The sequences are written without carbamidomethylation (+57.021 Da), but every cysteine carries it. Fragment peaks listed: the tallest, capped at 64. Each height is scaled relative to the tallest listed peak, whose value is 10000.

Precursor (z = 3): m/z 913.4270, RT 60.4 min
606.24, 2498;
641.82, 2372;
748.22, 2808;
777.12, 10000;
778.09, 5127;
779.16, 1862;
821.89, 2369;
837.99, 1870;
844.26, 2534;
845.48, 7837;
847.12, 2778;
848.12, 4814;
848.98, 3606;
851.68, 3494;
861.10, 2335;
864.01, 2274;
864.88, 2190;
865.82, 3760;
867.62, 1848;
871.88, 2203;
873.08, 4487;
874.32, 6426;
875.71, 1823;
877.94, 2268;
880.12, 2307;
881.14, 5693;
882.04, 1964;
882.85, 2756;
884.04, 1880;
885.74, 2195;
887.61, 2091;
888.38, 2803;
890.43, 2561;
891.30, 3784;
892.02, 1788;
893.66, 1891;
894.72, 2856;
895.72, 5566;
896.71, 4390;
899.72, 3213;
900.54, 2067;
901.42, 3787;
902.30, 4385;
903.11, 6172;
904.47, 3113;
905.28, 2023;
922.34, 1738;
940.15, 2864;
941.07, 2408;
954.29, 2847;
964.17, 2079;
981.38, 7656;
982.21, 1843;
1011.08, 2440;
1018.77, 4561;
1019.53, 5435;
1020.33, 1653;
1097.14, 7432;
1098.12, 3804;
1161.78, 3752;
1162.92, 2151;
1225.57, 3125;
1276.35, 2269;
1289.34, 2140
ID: VSTEEGVEVIM[Oxidation]EHEAAAYPFTQER [99%]
Error: +1.8 ppm | Explained intensity: 16% | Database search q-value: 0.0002 | Order not fixed by the main ion series: V1-S2, T3-E4, G6-V7, E8-H13, E14-A17, P19-R24
Fragment assignments:
606.24, 2498 "unknown";
641.82, 2372 "y11^2";
748.22, 2808 "unknown";
777.12, 10000 "unknown";
778.09, 5127 "unknown";
779.16, 1862 "unknown";
821.89, 2369 "unknown";
837.99, 1870 "unknown";
844.26, 2534 "unknown";
845.48, 7837 "unknown";
847.12, 2778 "unknown";
848.12, 4814 "unknown";
848.98, 3606 "unknown";
851.68, 3494 "y22^3";
861.10, 2335 "unknown";
864.01, 2274 "unknown";
864.88, 2190 "unknown";
865.82, 3760 "unknown";
867.62, 1848 "unknown";
871.88, 2203 "unknown";
873.08, 4487 "unknown";
874.32, 6426 "unknown";
875.71, 1823 "unknown";
877.94, 2268 "unknown";
880.12, 2307 "unknown";
881.14, 5693 "unknown";
882.04, 1964 "unknown";
882.85, 2756 "unknown";
884.04, 1880 "unknown";
885.74, 2195 "unknown";
887.61, 2091 "unknown";
888.38, 2803 "unknown";
890.43, 2561 "unknown";
891.30, 3784 "unknown";
892.02, 1788 "unknown";
893.66, 1891 "unknown";
894.72, 2856 "unknown";
895.72, 5566 "unknown";
896.71, 4390 "unknown";
899.72, 3213 "b17^2";
900.54, 2067 "unknown";
901.42, 3787 "unknown";
902.30, 4385 "unknown";
903.11, 6172 "unknown";
904.47, 3113 "unknown";
905.28, 2023 "unknown";
922.34, 1738 "y7-H2O";
940.15, 2864 "unknown";
941.07, 2408 "unknown";
954.29, 2847 "unknown";
964.17, 2079 "unknown";
981.38, 7656 "b18^2";
982.21, 1843 "unknown";
1011.08, 2440 "unknown";
1018.77, 4561 "y17^2";
1019.53, 5435 "unknown";
1020.33, 1653 "unknown";
1097.14, 7432 "y19^2";
1098.12, 3804 "unknown";
1161.78, 3752 "y20^2";
1162.92, 2151 "unknown";
1225.57, 3125 "unknown";
1276.35, 2269 "unknown";
1289.34, 2140 "unknown"

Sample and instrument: Cleavage enzyme: trypsin. How were the ions fragmented? By CID. Fragment masses are of low resolution, good to about 0.5 m/z.